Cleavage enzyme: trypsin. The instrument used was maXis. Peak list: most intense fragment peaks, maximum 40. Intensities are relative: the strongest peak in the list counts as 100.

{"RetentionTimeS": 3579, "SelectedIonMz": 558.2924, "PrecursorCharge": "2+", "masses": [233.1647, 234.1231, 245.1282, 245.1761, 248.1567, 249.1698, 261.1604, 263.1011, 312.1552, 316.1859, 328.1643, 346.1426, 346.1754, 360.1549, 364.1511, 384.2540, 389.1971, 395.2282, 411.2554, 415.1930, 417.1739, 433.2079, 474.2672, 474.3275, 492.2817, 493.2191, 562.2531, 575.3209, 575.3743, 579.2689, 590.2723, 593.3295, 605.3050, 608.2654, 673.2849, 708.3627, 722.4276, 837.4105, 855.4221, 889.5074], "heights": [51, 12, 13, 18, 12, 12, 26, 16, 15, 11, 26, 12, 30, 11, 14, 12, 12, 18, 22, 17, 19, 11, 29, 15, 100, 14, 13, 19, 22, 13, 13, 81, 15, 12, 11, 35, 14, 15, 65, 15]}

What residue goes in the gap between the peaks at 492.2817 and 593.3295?
The gap comes to 101.0478. The residue that fits is threonine (T), residue mass 101.0477.

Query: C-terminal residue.
Lysine, K.

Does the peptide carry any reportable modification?
None.

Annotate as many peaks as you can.
  233.1647 a2
  245.1282 internal PF
  248.1567 y2
  261.1604 b2
  263.1011 internal FD
  328.1643 internal TPF-18
  346.1426 internal FDT-18
  346.1754 internal TPF
  364.1511 internal FDT
  395.2282 y3
  474.2672 y4-18
  492.2817 y4
  575.3209 y5-18
  593.3295 y5
  708.3627 y6
  837.4105 y7-18
  855.4221 y7

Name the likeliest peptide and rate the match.
1) FLFDTPFTK, high, 99%

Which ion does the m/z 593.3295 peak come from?
What appears at m/z 593.3295 is y5, namely the last 5 residues (TPFTK), charge 1+.